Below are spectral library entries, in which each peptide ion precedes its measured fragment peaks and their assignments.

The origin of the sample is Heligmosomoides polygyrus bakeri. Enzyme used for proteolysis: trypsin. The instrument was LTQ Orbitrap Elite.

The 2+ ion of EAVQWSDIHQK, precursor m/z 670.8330
101.0701=114 [immonium Q] 110.0707=25 [immonium H]
117.1017=47 130.0755=40
143.1175=28 [internal AV-CO] 147.1047=87
155.0812=46 159.0914=34 [immonium W]
171.1126=29 [internal AV] 173.0918=199 [a2]
183.0762=147 [b2-H2O] 201.0867=792 [b2]
211.1078=42 221.1285=42
228.1342=297 [internal VQ] 249.1234=76
254.1501=148 258.1448=98 [y2-NH3]
266.1252=43 [internal HQ] 275.1716=156 [y2]
282.1450=215 [b3-H2O] 300.1546=250 [b3]
315.1453=36 [internal QW] 317.1823=86
327.1662=28 362.2078=44
382.2091=24 410.2041=121 [b4-H2O]
412.2307=322 [y3] 428.2145=142 [b4]
433.2452=53 453.2099=41 [internal SDIH]
457.2301=44 [y7^2+] 489.7793=27
503.7429=38 512.2512=504 [y8-H2O^2+]
521.2603=173 [y8^2+] 525.3155=192 [y4]
546.3210=49 553.2762=93
570.7947=201 [y9^2+] 581.2686=56
586.3013=28 [a5] 596.2835=53 [b5-H2O]
606.3141=53 [y10^2+] 614.2944=64 [b5]
640.3459=134 [y5] 653.3171=92
661.8270=229 [prec-H2O^2+] 680.3483=111
727.3740=649 [y6] 750.3252=28
767.3475=88 808.4447=64
878.3842=29 895.4285=90
907.5132=37 913.4533=999 [y7]
978.5509=45 1006.4702=31
1024.4868=327 [y8-NH3] 1041.5120=395 [y8]
1066.4977=29 [b9] 1140.5792=102 [y9]
Conf.: high, 99%

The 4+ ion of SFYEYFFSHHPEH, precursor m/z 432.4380
110.0705=180 [immonium H] 120.0799=999 [immonium F]
136.0749=880 [immonium Y] 144.0804=15
147.0557=22 156.0761=350 [y1]
162.0909=43 191.5894=11 [y3^2+]
202.0890=14 207.1123=544 [a2]
225.0982=70 [internal SH] 235.1063=155 [b2]
247.1145=35 258.1037=15
260.1195=25 [y4^2+] 265.1151=207
267.1397=119 275.1210=41
283.1440=115 [internal FY-CO] 285.1202=44 [y2]
293.1132=208 [internal YE] 295.1354=27
311.1394=53 [internal FY] 325.1547=12
328.6490=141 [y5^2+] 344.1453=23
346.1506=64 364.1623=42 [y3-H2O]
372.1653=267 [y6^2+] 380.1604=24 [b3-H2O]
382.1724=242 [y3] 398.1714=117 [b3]
422.6973=12 436.6951=47 [y7-H2O^2+]
440.1833=25 [internal FYE] 445.6992=381 [y7^2+]
456.1769=29 [internal YEY] 481.2334=41
501.2191=86 [y4-H2O] 509.2250=60 [internal FSHH]
519.2335=266 [y4] 527.2149=89 [b4]
574.2864=14 588.2537=22
600.7662=109 [y9^2+] 628.3023=17
645.2604=11 656.2885=91 [y5]
662.2858=14 [a5] 665.2870=53 [y10^2+]
690.2777=12 [b5] 735.3216=37
743.3231=78 [y6] 819.3586=16
882.3911=20 890.3921=57 [y7]
1037.4594=17 [y8]
Conf.: high, 99%

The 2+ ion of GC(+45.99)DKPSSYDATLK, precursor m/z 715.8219
110.0722=21 129.1019=550 [y1-H2O]
136.0751=28 [immonium Y] 147.1095=99
157.1071=35 175.1186=30
179.0300=36 [a2] 187.1079=23
199.1073=23 207.0258=37 [b2]
209.1089=25 213.1232=28
226.1172=194 230.0987=52
237.1343=27 242.1005=36
244.1264=287 260.1966=72 [y2]
300.1292=39 322.0598=54
343.1923=37 361.2449=32 [y3]
375.1197=23 393.1257=24 [internal C(+45.99)DK]
432.2213=151 450.1479=51 [b4]
458.2040=50 470.2216=39
486.1997=74 491.2470=37 [y9^2+]
493.2207=37 550.2195=42
555.2966=126 [y10^2+] 569.2949=23
600.2720=49 608.3126=84
612.8058=40 [y11^2+] 617.2941=37
657.7838=53 675.8239=23
698.3138=34 704.2939=38
706.8094=131 [prec-H2O^2+] 709.0132=145
722.3005=34 797.4017=36 [y7]
817.3725=23 835.3845=23
864.4071=27 866.9074=36
884.4442=80 [y8] 896.5016=28
902.4180=42 963.4788=62 [y9-H2O]
981.4875=999 [y9] 993.5560=53
999.3541=44 [b9] 1084.4962=26
1109.5702=25 [y10] 1153.4216=32 [b11-H2O]
1171.4268=61 [b11] 1199.5259=27
1224.6006=22 [y11] 1284.5232=28 [b12]
Conf.: fairly high, 90%